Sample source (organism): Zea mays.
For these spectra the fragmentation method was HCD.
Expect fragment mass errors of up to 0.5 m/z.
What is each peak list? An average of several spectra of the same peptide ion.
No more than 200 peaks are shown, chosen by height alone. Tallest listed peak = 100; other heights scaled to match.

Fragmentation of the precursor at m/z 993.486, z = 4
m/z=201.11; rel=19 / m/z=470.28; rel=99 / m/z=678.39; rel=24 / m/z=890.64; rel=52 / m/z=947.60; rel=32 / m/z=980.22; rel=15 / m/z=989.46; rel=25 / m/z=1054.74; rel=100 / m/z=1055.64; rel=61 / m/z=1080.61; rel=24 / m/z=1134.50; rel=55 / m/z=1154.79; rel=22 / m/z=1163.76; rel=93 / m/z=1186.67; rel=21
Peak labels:
470.28,y4
678.39,y6
1080.61,y9
947.60,y16(2+)
1054.74,y18(2+)
1163.76,y20(2+)
1134.50,b10
Peptide matches:
1. KPTTEFTAEEYSFLM(+15.99)ATNLESAYHLC(+57.02)Q(+0.98)IAHPLLK: 80%
2. KPTTEFTAEEYSFLM(+15.99)ATN(+0.98)LESAYHLC(+57.02)QIAHPLLK: 10%